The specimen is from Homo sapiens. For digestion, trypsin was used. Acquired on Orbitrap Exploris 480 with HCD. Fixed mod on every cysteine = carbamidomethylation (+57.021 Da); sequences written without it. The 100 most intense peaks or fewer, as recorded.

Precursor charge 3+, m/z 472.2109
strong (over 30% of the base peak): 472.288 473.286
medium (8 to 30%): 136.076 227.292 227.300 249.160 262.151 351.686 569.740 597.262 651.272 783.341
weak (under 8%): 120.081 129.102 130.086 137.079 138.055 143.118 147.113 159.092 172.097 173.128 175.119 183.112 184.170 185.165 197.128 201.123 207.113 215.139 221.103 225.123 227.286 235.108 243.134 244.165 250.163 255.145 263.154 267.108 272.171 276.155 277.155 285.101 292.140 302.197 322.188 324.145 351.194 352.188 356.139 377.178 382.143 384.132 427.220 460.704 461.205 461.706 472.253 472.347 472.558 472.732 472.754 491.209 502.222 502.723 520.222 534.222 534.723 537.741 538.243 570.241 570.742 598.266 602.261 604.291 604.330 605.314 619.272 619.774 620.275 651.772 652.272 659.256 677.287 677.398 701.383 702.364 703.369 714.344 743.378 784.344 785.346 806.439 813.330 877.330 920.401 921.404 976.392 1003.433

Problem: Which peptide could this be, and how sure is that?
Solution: IYAM[Oxidation]HWGYDSR
Chance of being right: 0.99
Other possibilities: nothing close

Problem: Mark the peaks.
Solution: 262.15 y2, 136.08 immonium Y, 651.27 y10²⁺, 597.26 y5, 783.34 y6, 249.16 a2, 569.74 y9²⁺, 460.70 y7²⁺, 651.77 y10²⁺+i, 619.27 y10-CH4SO²⁺, 619.77 y10-CH4SO²⁺+i, 920.40 y7, 537.74 y9-CH4SO²⁺, 570.24 y9²⁺+i, 652.27 y10²⁺+2i, 784.34 y6+i, 534.22 y8²⁺, 175.12 y1, 502.22 y8-CH4SO²⁺, 921.40 y7+i, 461.21 y7²⁺+i, 570.74 y9²⁺+2i, 538.24 y9-CH4SO²⁺+i, 598.27 y5+i, 382.14 int YAM[Oxidation], 620.28 y10-CH4SO²⁺+2i, 263.15 y2+i, 159.09 immonium W, 250.16 a2+i, 277.16 b2, 377.18 y3, 356.14 int AM[Oxidation]H, 137.08 immonium Y+i, 502.72 y8-CH4SO²⁺+i, 534.72 y8²⁺+i, 785.35 y6+2i, 1003.43 y8-CH4SO, 461.71 y7²⁺+2i

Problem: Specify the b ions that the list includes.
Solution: b2.